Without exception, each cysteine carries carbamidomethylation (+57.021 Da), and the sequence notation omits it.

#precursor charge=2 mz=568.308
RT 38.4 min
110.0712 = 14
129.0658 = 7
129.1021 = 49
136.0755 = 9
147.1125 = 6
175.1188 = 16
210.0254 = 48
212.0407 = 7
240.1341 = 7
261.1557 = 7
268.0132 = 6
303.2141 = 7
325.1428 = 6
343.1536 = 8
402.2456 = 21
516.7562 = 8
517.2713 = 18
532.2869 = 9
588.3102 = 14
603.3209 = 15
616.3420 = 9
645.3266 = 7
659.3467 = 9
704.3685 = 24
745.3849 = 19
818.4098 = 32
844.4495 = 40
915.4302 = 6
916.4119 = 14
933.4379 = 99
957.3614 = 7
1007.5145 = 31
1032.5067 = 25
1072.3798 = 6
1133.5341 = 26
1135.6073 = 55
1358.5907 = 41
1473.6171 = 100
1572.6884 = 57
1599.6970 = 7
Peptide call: KYVEAGNLGGK (high)
Elemental formula: C50H82N14O16 | Share of listed intensity explained: 25% | Bond coverage: 6 of 10 | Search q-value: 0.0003
Peak labels:
110.0712 = 14 unassigned
129.0658 = 7 unassigned
129.1021 = 49 y1-H2O
136.0755 = 9 imm(Y)
147.1125 = 6 y1
175.1188 = 16 unassigned
210.0254 = 48 unassigned
212.0407 = 7 unassigned
240.1341 = 7 unassigned
261.1557 = 7 y3
268.0132 = 6 unassigned
303.2141 = 7 unassigned
325.1428 = 6 unassigned
343.1536 = 8 unassigned
402.2456 = 21 unassigned
516.7562 = 8 unassigned
517.2713 = 18 unassigned
532.2869 = 9 unassigned
588.3102 = 14 unassigned
603.3209 = 15 unassigned
616.3420 = 9 y7
645.3266 = 7 unassigned
659.3467 = 9 unassigned
704.3685 = 24 unassigned
745.3849 = 19 y8
818.4098 = 32 unassigned
844.4495 = 40 y9
915.4302 = 6 unassigned
916.4119 = 14 unassigned
933.4379 = 99 unassigned
957.3614 = 7 unassigned
1007.5145 = 31 y10
1032.5067 = 25 unassigned
1072.3798 = 6 unassigned
1133.5341 = 26 unassigned
1135.6073 = 55 parent
1358.5907 = 41 unassigned
1473.6171 = 100 unassigned
1572.6884 = 57 unassigned
1599.6970 = 7 unassigned

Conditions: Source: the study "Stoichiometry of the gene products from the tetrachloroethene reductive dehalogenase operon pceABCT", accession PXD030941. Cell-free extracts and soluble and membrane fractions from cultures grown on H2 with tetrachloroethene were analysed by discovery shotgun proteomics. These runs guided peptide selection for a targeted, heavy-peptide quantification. Proteins were cut into peptides with trypsin. Spectra were acquired on Orbitrap Exploris 480.